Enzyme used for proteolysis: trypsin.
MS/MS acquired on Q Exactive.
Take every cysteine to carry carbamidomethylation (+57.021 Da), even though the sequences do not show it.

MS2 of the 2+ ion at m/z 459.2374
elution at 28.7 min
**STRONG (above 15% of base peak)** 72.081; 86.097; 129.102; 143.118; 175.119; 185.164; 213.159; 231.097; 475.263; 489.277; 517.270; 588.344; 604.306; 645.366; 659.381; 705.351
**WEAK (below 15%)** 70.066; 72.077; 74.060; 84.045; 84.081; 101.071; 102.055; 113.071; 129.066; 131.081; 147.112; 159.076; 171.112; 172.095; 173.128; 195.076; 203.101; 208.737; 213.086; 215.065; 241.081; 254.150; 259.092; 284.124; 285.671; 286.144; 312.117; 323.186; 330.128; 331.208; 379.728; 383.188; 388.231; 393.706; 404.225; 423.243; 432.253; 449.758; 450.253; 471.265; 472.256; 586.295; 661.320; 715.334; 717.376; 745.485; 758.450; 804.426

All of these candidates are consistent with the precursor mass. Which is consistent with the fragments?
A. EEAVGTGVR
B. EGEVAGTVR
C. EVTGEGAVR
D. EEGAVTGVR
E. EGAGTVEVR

A. In terms of matched b and y ions, the counts are 8 for A, 2 for B, 1 for C, 5 for D and 1 for E.

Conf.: confident
Peaks accounted for:
72.081  imm. V
74.060  imm. T
84.045  imm. E-H2O
102.055  a1
175.119  y1
231.097  a2
241.081  b2-H2O
259.092  b2
285.671  y6-H2O 2+
312.117  b3-H2O
330.128  b3
331.208  y3
432.253  y4
471.265  y5-H2O
489.277  y5
588.344  y6
659.381  y7
Probable co-eluting peptide: LVTEATQR/2 at m/z 459.26, with b2 213.159, y3 404.225, y4 475.263, y5 604.306, y6 705.351